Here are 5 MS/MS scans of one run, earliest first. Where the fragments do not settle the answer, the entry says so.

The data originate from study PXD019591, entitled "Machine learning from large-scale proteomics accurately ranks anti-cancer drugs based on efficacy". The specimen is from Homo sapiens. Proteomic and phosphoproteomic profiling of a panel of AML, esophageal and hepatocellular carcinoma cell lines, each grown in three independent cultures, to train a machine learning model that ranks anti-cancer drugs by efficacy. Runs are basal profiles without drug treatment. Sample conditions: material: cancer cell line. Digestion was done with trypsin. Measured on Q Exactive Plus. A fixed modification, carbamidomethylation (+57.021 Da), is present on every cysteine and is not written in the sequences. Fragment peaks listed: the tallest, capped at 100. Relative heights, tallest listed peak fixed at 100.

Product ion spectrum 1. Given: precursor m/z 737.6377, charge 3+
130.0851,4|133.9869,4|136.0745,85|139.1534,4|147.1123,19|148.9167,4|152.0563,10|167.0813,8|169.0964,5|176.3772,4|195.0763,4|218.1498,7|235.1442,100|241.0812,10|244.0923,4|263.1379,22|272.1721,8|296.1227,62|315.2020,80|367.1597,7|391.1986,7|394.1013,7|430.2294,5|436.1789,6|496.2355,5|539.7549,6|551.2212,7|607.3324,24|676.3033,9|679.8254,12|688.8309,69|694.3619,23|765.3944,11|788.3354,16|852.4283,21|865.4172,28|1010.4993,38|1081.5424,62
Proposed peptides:
1) YVQEQDSGQSGS[Phospho]PSHNDPAK	likely
2) YVQEQDSGQS[Phospho]GSPSHNDPAK	long shot
The doubt is over which residue is modified.
Ion assignments under the best match: y1-NH3 at 130.0851 | imm Y at 136.0745 | y1 at 147.1123 | internal-PA at 169.0964 | y2 at 218.1498 | a2 at 235.1442 | internal-QD at 244.0923 | b2 at 263.1379 | y3 at 315.2020 | b3 at 391.1986 | y4 at 430.2294 | y10-H3PO4 2+ at 496.2355 | y11-H3PO4 2+ at 539.7549 | internal-PSHND at 551.2212 | y8 at 865.4172

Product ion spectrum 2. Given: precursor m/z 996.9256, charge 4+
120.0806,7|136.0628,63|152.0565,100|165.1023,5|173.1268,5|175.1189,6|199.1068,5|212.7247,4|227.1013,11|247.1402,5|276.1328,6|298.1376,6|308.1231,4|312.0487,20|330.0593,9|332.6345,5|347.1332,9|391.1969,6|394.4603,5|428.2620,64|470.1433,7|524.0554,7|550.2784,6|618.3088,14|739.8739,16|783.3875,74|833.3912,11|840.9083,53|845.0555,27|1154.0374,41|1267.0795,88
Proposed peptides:
1) GGSYVFQSDEGPEPEAEES[Phospho]DLDSGSVHSASGRPDGPVR via the M+1 peak	toss-up
Ion assignments: imm F at 120.0806 | y1 at 175.1189 | internal-PE-CO at 199.1068 | internal-PE at 227.1013 | internal-FQ at 276.1328 | internal-PEA at 298.1376 | internal-GSY at 308.1231 | b4-H2O at 347.1332 | y4 at 428.2620 | y12 2+ at 618.3088 | y15 2+ at 739.8739 | y16 2+ at 783.3875 | y17 2+ at 840.9083 | y23-H3PO4 2+ at 1154.0374 | y25-H3PO4 2+ at 1267.0795

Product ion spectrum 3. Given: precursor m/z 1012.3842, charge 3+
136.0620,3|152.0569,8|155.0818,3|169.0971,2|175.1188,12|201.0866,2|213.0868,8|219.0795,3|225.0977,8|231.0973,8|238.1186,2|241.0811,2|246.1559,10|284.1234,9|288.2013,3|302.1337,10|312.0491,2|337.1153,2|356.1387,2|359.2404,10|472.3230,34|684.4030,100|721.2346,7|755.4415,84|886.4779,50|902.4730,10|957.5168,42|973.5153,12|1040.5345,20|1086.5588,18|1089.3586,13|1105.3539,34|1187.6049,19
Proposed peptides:
1) HSMM[Oxidation]GDDEDACS[Phospho]DTEATEAMAPDILAR	toss-up
2) HSMM[Oxidation]GDDEDACSDT[Phospho]EATEAMAPDILAR	toss-up
The doubt is over which residue is modified.
Ion assignments under the best match: internal-AP at 169.0971 | y1 at 175.1188 | internal-EA at 201.0866 | internal-PD at 213.0868 | internal-SM at 219.0795 | b2 at 225.0977 | internal-TE at 231.0973 | y2 at 246.1559 | internal-APD at 284.1234 | internal-TEA at 302.1337 | b3 at 356.1387 | y3 at 359.2404 | y4 at 472.3230 | y6 at 684.4030 | y7 at 755.4415 | y8 at 886.4779 | y9 at 957.5168 | y10 at 1086.5588 | b10 at 1105.3539 | y11 at 1187.6049

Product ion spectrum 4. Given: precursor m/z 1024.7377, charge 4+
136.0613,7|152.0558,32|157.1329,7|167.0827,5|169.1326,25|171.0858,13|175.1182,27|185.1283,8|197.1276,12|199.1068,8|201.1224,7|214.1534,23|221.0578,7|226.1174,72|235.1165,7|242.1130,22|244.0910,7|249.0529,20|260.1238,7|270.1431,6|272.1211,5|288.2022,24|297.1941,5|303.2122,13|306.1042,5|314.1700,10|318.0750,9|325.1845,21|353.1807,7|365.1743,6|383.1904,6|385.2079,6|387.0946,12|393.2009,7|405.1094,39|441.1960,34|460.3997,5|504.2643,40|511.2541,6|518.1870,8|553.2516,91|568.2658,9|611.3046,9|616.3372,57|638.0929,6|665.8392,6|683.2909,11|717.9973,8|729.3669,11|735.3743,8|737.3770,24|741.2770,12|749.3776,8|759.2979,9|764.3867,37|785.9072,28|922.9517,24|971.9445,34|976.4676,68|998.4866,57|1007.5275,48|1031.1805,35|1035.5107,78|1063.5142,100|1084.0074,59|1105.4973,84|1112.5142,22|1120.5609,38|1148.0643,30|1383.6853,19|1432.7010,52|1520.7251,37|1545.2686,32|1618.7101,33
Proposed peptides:
1) LAEAPSPAPTPSPTPVEDLGPQTSTS[Phospho]PGRLSPDFAEELR via the M+1 peak	toss-up
2) LAEAPSPAPTPSPTPVEDLGPQTS[Phospho]TSPGRLSPDFAEELR via the M+1 peak	long shot
3) LAEAPSPAPTPSPTPVEDLGPQT[Phospho]STSPGRLSPDFAEELR via the M+1 peak	long shot
4) LAEAPSPAPTPSPTPVEDLGPQTST[Phospho]SPGRLSPDFAEELR via the M+1 peak	long shot
The doubt is over which residue is modified.
Ion assignments under the best match: a2 at 157.1329 | y1 at 175.1182 | b2 at 185.1283 | internal-APT at 270.1431 | internal-AEA at 272.1211 | y2 at 288.2022 | b3 at 314.1700 | internal-APSP at 353.1807 | internal-PTPS at 383.1904 | b4 at 385.2079 | internal-PVED at 441.1960 | internal-PVEDLG at 611.3046 | y13-NH3 2+ at 735.3743 | b8 at 737.3770 | y6 at 764.3867 | y17-H3PO4 2+ at 922.9517 | y17 2+ at 971.9445 | y8 at 976.4676 | y19-H3PO4 2+ at 1035.5107 | y9 at 1063.5142 | y21-H3PO4 2+ at 1120.5609

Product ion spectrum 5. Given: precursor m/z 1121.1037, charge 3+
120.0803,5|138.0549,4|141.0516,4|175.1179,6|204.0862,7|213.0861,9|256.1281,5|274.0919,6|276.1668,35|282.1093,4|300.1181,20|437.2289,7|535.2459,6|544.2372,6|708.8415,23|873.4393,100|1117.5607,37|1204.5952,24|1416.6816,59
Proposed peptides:
1) TCNS[Phospho]PQNSTDS[Phospho]VS[Phospho]DIVPDSPFPGALGSDTR	long shot
2) TCNS[Phospho]PQNS[Phospho]TDSVS[Phospho]DIVPDSPFPGALGSDTR	long shot
3) TCNS[Phospho]PQNS[Phospho]TDS[Phospho]VSDIVPDSPFPGALGSDTR	long shot
The doubt is over which residue is modified.
Ion assignments under the best match: imm F at 120.0803 | y1 at 175.1179 | internal-PD at 213.0861 | y2 at 276.1668 | internal-PDS-H2O at 282.1093 | internal-PDS at 300.1181 | y9 2+ at 437.2289 | y5 at 535.2459 | internal-PDSPF at 544.2372 | y14 2+ at 708.8415 | y9 at 873.4393 | y11 at 1117.5607 | y12 at 1204.5952 | y14 at 1416.6816